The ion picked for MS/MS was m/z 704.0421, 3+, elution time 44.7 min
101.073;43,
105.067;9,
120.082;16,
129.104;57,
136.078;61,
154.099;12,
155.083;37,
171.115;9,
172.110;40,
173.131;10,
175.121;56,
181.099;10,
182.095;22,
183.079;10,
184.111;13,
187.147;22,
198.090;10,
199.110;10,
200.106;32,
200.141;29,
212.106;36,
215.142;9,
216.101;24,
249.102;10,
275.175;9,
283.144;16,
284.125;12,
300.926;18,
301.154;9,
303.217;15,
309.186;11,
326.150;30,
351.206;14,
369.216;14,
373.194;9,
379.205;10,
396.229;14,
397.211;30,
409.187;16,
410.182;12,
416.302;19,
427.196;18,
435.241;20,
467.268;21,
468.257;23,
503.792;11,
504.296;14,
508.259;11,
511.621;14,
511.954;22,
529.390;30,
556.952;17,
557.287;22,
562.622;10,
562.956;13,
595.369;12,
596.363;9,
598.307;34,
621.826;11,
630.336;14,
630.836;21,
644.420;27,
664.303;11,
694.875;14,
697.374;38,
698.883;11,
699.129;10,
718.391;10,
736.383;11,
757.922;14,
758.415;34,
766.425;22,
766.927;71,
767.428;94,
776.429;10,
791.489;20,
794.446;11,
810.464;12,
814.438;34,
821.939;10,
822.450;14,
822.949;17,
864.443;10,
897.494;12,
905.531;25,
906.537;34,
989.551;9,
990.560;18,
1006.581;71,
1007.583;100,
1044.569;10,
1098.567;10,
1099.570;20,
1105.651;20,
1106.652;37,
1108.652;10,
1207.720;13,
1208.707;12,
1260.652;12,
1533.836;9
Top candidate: KLDQSLEPTNSSLVYPYR
Confidence: high
Modifications: none
Formula: C94H148N24O31
Calculated monoisotopic mass: 2109.0742 Da
Backbone bonds with an ion: 8 of 17
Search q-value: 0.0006
Species: Carnobacterium divergens
Measured neutral mass: 2109.104 Da
Stretches of unproven order: K1-E7, P8-T9, N10-S11, P16-Y17
Marked peaks: 101.07 [Imm-Q] | 136.08 [Imm-Y] | 175.12 [y1] | 435.24 [y3] | 467.27 [b4-H2O] | 468.26 [b4-NH3] | 598.31 [y4] | 697.37 [y5] | 810.46 [y6] | 814.44 [b7] | 897.49 [y7] | 1098.57 [y9]
Looks chimeric with: QATIAKPTYSSQPNNTVTNFDILKR, 4+, precursor 702.63. Ions: 200.11 [b2] | 301.15 [b3] | 303.22 [y2] | 416.30 [y3] | 529.39 [y4] | 644.42 [y5] | 791.49 [y6] | 905.53 [y7] | 1006.58 [y8] | 1105.65 [y9]

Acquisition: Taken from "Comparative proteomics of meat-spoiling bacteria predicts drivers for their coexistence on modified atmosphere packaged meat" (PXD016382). Experimental condition: material: bacterial cells; medium: meat simulation medium; time: exponential growth phase. The digest was prepared with trypsin. The instrument was Q Exactive HF-X, and the fragmentation method was HCD.